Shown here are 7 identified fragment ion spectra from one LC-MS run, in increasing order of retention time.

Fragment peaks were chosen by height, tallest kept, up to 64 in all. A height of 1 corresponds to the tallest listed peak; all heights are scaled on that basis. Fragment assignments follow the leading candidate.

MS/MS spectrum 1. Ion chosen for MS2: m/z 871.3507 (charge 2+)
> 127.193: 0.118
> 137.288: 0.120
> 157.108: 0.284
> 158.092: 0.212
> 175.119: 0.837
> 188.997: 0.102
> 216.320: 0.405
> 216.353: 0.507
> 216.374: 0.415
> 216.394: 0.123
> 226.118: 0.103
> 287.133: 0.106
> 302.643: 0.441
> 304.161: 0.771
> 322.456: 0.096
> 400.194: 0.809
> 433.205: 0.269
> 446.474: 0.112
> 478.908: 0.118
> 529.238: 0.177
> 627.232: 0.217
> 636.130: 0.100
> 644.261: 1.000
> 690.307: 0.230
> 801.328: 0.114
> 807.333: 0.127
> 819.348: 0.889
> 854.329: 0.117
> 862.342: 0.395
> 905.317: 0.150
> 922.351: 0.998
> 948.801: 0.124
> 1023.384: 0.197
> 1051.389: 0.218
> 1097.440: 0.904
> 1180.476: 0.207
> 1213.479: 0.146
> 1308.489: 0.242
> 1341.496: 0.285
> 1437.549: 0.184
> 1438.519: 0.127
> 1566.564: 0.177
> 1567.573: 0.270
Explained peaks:
- 175.12: y1 +R
- 304.16: y2 +E
- 433.21: y3 +E
- 690.31: y5 +QE
- 819.35: y6 +E
- 1097.44: y8 +YD
- 1341.50: y10 +ED
- 400.19: b3 +RQD
- 529.24: b4 +E
- 644.26: b5 +D
- 807.33: b6 +Y
- 922.35: b7 +D
- 1051.39: b8 +E
- 1308.49: b10 +QE
- 1437.55: b11 +E
- 1566.56: b12 +E
- 157.11: y1-H2O
- 158.09: y1-NH3
- 287.13: y2-NH3
- 801.33: y6-H2O
- 1438.52: y11-H2O
- 1567.57: y12-NH3
- 627.23: b5-NH3
- 905.32: b7-NH3
- 862.34: precursor-NH3^2+
Plausible peptides:
- RQDEDYDEQEEER with an M+1 precursor 99%
Elemental formula: C68H101N21O33
Calculated mass: 1739.6871 Da
Source protein: Importin 5 (EmuJ_000063800, A0A087VXA0)
Observed mass: 1740.687 Da (M+1 peak)

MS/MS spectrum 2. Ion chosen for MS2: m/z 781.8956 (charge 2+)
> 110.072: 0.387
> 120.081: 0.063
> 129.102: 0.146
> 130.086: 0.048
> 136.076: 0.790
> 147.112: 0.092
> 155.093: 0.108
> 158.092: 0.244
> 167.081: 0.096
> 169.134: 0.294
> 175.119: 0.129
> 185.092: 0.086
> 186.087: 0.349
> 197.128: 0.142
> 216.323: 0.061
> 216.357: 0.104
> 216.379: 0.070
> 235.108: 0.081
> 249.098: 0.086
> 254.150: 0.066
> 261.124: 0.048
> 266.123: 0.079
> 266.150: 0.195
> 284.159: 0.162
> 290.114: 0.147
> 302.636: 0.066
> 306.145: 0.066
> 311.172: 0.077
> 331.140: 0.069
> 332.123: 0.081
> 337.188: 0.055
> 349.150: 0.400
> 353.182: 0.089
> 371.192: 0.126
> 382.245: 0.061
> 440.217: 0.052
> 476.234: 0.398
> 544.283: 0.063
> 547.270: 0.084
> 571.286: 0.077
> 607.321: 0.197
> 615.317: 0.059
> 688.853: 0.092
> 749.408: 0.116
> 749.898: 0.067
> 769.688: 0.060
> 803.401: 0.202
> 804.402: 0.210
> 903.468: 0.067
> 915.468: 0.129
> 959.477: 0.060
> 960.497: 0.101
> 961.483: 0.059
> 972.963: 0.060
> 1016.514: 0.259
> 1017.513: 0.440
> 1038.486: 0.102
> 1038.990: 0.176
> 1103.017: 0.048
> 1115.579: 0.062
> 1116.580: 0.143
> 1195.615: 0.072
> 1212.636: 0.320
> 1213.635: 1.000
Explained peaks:
- 175.12: y1 +R
- 544.28: y6
- 615.32: y7 +A
- 803.40: y9 +ST
- 1016.51: y12 +GGV
- 1115.58: y13 +V
- 1212.64: y14 +P
- 186.09: b2 +NA
- 349.15: b3 +Y
- 1195.62: y14-NH3
- 331.14: b3-H2O
- 332.12: b3-NH3
- 158.09: a2
- 254.15: int. PVG
- 311.17: int. PVGG
- 136.08: imm Y
- 804.40: y9 isotope
- 1017.51: y12 isotope
- 1116.58: y13 isotope
- 1213.64: y14 isotope
Plausible peptides:
- NAYPVGGVSTASGPGAR with an M+2 precursor 99%
Elemental formula: C66H105N21O23
Calculated mass: 1559.7692 Da
Source protein: Calcium-transporting ATPase (EmuJ_001008200, A0A068YGB3)
Observed mass: 1561.777 Da (M+2 peak)

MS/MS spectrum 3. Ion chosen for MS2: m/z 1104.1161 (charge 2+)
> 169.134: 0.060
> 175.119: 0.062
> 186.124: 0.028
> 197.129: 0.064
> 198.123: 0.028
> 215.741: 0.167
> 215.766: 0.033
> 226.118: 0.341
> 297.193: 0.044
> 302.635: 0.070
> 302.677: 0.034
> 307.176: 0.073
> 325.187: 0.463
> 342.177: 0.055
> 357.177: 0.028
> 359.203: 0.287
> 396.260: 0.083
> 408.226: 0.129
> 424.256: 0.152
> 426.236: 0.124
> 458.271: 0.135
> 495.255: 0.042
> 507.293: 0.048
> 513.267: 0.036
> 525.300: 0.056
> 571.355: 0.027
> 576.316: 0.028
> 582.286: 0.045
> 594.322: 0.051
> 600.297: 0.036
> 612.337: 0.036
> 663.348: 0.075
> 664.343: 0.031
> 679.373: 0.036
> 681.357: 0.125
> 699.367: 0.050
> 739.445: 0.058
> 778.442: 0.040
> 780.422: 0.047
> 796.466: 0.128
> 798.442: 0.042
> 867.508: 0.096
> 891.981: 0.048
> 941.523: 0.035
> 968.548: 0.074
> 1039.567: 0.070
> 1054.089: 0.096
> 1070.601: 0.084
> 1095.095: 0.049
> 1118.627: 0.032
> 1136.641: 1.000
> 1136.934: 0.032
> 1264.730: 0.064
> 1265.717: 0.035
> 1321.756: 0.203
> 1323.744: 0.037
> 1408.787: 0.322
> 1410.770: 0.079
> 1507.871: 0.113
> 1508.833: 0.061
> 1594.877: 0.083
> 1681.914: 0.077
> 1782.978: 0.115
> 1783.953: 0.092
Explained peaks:
- 175.12: y1 +R
- 359.20: y3 +PS
- 458.27: y4 +V
- 571.36: y5 +I
- 739.45: y7 +PA
- 796.47: y8 +G
- 867.51: y9 +A
- 968.55: y10 +T
- 1136.64: y12 +PA
- 1264.73: y13 +K
- 1321.76: y14 +G
- 1408.79: y15 +S
- 1507.87: y16 +V
- 1594.88: y17 +S
- 1681.91: y18 +S
- 1782.98: y19 +T
- 891.98: y19^2+
- 941.52: y20^2+ +V
- 1054.09: y22^2+ +PQ
- 197.13: b2 +VP
- 325.19: b3 +Q
- 424.26: b4 +V
- 525.30: b5 +T
- 612.34: b6 +S
- 699.37: b7 +S
- 798.44: b8 +V
- 1070.60: b11 +SGK
- 1410.77: b15
- 342.18: y3-NH3
- 778.44: y8-H2O
- 1118.63: y12-H2O
- 307.18: b3-H2O
- 507.29: b5-H2O
- 594.32: b6-H2O
- 681.36: b7-H2O
- 780.42: b8-H2O
- 169.13: a2
- 297.19: a3
- 396.26: a4
- 1095.10: precursor-NH3^2+
- 186.12: int. GK
- 198.12: int. PQ-CO
- 226.12: int. PQ
- 426.24: int. PQVT
- 495.26: int. PATAGP
- 513.27: int. PQVTS
- 600.30: int. PQVTSS
Plausible peptides:
- VPQVTSSVSGKPATAGPAIVPSR with an M+1 precursor 99%
Elemental formula: C96H164N28O31
Calculated mass: 2205.2117 Da
Source protein: Dihydrolipoamide acetyltransferase component of pyruvate dehydrogenase complex (A0A068Y5U3)
Observed mass: 2206.218 Da (M+1 peak)

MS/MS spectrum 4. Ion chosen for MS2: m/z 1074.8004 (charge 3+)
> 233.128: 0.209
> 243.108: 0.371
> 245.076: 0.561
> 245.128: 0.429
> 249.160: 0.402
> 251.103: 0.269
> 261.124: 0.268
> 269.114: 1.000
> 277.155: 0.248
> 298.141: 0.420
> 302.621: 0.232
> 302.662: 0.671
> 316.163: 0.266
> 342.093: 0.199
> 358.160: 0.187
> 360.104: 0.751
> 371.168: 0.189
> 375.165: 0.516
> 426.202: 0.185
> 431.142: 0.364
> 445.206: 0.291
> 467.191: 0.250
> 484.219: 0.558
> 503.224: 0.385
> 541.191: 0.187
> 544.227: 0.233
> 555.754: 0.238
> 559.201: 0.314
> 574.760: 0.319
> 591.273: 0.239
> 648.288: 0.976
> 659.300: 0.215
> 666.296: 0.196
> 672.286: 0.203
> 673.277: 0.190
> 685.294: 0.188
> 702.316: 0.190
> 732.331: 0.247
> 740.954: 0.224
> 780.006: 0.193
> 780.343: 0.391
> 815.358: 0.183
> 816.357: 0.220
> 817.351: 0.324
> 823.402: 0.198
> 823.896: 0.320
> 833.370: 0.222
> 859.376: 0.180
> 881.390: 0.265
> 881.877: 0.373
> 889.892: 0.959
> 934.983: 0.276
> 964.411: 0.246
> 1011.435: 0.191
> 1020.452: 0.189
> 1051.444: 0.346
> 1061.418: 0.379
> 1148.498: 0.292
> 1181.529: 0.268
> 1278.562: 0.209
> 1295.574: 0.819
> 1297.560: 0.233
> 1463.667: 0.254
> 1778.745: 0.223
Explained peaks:
- 269.11: y2 +YS
- 245.13: b2 +FP
- 316.16: b3 +A
- 445.21: b4 +E
- 815.36: b8
- 555.75: b11^2+ +ASH
- 1181.53: b12 +A
- 591.27: b12^2+
- 1295.57: b13 +N
- 648.29: b13^2+
- 1463.67: b15 +PA
- 732.33: b15^2+
- 889.89: b18^2+ +SNN
- 251.10: y2-H2O
- 1278.56: b13-NH3
- 881.39: b18-NH3^2+
- 1011.44: b20-NH3^2+
- 243.11: int. GNA
- 298.14: int. PAE
- 342.09: int. DED-H2O
- 358.16: int. EDL
- 360.10: int. DED
- 371.17: int. QGNA
- 375.17: int. NPY
- 431.14: int. ADED
- 503.22: int. PYNQ
- 816.36: b8 isotope
Plausible peptides:
- FPAEQGNAASHANPASNNPYNQGAADEDLYS with an M+2 precursor 85%
- something else 15%
Elemental formula: C136H194N40O52
Calculated mass: 3219.3766 Da
Observed mass: 3221.379 Da (M+2 peak)

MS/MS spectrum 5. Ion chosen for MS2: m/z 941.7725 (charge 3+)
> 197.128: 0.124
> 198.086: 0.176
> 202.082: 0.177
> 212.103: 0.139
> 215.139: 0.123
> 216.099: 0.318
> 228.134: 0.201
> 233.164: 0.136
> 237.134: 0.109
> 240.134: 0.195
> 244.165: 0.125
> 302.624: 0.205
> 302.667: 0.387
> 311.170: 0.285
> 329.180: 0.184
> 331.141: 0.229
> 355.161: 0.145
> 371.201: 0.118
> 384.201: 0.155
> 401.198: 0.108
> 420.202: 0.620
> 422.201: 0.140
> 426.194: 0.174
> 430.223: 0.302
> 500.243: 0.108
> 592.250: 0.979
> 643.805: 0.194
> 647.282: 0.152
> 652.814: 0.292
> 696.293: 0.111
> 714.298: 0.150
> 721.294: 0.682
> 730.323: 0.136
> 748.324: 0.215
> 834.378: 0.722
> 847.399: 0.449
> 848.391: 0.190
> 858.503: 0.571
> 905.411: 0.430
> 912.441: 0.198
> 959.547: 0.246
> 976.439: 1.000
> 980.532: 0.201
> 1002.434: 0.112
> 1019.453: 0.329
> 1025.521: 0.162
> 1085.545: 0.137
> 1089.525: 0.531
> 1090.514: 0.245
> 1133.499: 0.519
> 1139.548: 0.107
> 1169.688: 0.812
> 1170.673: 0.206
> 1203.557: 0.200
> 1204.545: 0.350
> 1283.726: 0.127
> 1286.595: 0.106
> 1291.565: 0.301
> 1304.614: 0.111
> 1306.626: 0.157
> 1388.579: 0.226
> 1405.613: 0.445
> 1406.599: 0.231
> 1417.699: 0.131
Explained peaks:
- 420.20: y3 +NMR
- 592.25: y5 +GD
- 721.29: y6 +E
- 834.38: y7 +L
- 905.41: y8 +A
- 1019.45: y9 +N
- 1133.50: y10 +N
- 1204.55: y11 +A
- 1291.57: y12 +S
- 1405.61: y13 +N
- 371.20: b3 +RVD
- 500.24: b4 +E
- 647.28: b5 +M(+15.99)
- 748.32: b6 +T
- 847.40: b7 +V
- 976.44: b8 +E
- 1089.53: b9 +I
- 1203.56: b10 +N
- 1304.61: b11 +T
- 652.81: b11^2+
- 1417.70: b12 +L
- 1002.43: y9-NH3
- 1388.58: y13-NH3
- 730.32: b6-H2O
- 912.44: b8-CH4SO
- 1025.52: b9-CH4SO
- 1286.60: b11-H2O
- 643.81: b11-H2O^2+
- 197.13: int. TL-H2O
- 198.09: int. NT-H2O
- 202.08: int. NS
- 215.14: int. TL
- 216.10: int. NT
- 228.13: int. IN
- 311.17: int. INT-H2O
- 329.18: int. INT
Plausible peptides:
- RVDEM(+15.99)TVEINTLNSANNALEGDNMR with an M+1 precursor 98%
Elemental formula: C112H188N36O45S2
Calculated mass: 2821.2971 Da
Source protein: Paramyosin (EmuJ_000763300, A0A068YCY6)
Observed mass: 2822.296 Da (M+1 peak)

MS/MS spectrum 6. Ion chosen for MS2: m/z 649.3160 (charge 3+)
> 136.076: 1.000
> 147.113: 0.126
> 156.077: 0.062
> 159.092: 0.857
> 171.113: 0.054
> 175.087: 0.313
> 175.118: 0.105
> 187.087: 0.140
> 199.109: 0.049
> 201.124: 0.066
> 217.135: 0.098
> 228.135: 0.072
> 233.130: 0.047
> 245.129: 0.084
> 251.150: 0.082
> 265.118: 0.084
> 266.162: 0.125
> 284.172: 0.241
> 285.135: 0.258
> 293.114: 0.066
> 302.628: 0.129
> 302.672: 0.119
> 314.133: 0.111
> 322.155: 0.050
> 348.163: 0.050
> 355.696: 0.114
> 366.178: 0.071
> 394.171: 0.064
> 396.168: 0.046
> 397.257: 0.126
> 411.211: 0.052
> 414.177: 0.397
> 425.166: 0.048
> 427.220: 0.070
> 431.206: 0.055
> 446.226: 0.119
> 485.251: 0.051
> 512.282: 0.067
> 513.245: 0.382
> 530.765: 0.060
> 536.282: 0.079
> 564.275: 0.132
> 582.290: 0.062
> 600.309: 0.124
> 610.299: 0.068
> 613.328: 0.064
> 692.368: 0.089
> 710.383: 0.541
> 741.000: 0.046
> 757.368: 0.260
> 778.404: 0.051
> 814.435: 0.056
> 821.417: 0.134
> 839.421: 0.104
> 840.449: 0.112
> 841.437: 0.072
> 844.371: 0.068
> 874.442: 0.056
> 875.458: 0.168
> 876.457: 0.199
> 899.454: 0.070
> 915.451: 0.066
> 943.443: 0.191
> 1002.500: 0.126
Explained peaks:
- 147.11: y1 +K
- 284.17: y2 +H
- 397.26: y3 +L
- 512.28: y4 +D
- 613.33: y5 +T
- 710.38: y6 +P
- 355.70: y6^2+
- 839.42: y7 +E
- 1002.50: y8 +Y
- 285.14: b2 +FH
- 414.18: b3 +E
- 513.25: b4 +V
- 610.30: b5 +P
- 757.37: b6 +F
- 943.44: b7 +W
- 266.16: y2-H2O
- 692.37: y6-H2O
- 821.42: y7-H2O
- 411.21: y7-H2O^2+
- 396.17: b3-H2O
- 485.25: a4
- 915.45: a7
- 171.11: int. PT-CO
- 199.11: int. PT
- 217.14: int. PF-CO
- 245.13: int. PF
- 251.15: int. LH
- 265.12: int. YE-CO
- 293.11: int. YE
- 314.13: int. PTD
- 366.18: int. HEV
- 427.22: int. PTDL
- 431.21: int. PFW
- 564.28: int. PTDLH
- 136.08: imm Y
- 159.09: imm W
Plausible peptides:
- FHEVPFWYEPTDLHK with an M+1 precursor 99%
Elemental formula: C95H125N21O24
Calculated mass: 1943.9206 Da
Source protein: Pseudouridine metabolizing bifunctional protein (EmuJ_001035600, A0A068YDK4)
Observed mass: 1944.926 Da (M+1 peak)

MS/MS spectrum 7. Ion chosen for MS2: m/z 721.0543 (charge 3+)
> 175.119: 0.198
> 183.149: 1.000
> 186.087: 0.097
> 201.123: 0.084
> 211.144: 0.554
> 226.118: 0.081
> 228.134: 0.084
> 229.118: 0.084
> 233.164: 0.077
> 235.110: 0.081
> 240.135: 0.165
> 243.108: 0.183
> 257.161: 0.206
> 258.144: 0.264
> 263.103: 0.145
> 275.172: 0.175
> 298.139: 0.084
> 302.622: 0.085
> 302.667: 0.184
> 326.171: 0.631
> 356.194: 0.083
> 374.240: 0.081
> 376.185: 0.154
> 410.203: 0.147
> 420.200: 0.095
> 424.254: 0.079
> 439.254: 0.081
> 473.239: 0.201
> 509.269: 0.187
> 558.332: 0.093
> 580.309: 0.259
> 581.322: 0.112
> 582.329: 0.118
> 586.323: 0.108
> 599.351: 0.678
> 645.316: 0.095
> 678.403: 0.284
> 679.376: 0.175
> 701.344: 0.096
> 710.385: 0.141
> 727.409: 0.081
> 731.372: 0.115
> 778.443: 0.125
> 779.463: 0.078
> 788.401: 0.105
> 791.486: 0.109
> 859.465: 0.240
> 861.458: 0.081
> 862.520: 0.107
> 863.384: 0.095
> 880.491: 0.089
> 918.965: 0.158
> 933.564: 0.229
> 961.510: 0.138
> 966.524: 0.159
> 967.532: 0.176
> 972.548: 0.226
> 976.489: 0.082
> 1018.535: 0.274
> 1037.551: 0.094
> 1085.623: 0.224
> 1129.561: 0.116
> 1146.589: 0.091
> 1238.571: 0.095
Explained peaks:
- 275.17: y2 +QK
- 374.24: y3 +V
- 599.35: y6 +PGA
- 727.41: y7 +Q
- 961.51: y9 +PH
- 1018.54: y10 +G
- 1146.59: y11 +Q
- 731.37: y14^2+ +DSL
- 861.46: y16^2+ +FI
- 918.97: y17^2+ +D
- 211.14: b2 +IP
- 439.25: b4 +LD
- 586.32: b5 +F
- 257.16: y2-H2O
- 258.14: y2-NH3
- 582.33: y6-NH3
- 710.39: y7-NH3
- 1129.56: y11-NH3
- 183.15: a2
- 558.33: a5
- 226.12: int. PGA
- 228.13: int. GAV
- 326.17: int. PLD
- 356.19: int. GAVQ
- 376.19: int. LDF
- 420.20: int. QGPH
- 473.24: int. PLDF
Plausible peptides:
- IPLDFIDSLQGPHQPGAVQK with an M+1 precursor 99%
Elemental formula: C98H154N26O29
Calculated mass: 2159.1375 Da
Source protein: Polypeptide N-acetylgalactosaminyltransferase (EmuJ_001035700, A0A068YH42)
Observed mass: 2160.141 Da (M+1 peak)

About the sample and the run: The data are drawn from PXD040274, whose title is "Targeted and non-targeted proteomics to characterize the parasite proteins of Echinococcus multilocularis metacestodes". The sample is from Echinococcus multilocularis. The study characterises the proteome of in vitro grown Echinococcus multilocularis metacestodes, comparing vesicle tissue, vesicle fluid and conditioned culture medium, plus vesicle fluid from infected mice, and uses targeted proteomics to follow uptake of HA-tagged antigen B subunits. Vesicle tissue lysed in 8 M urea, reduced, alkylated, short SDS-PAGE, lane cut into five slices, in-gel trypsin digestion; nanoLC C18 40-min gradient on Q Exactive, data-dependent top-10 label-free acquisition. Recorded for this sample: material: metacestode vesicle tissue; method: nanoLC C18, Q Exactive, data-dependent label-free. Protein digestion was performed with trypsin. Frag. method: HCD.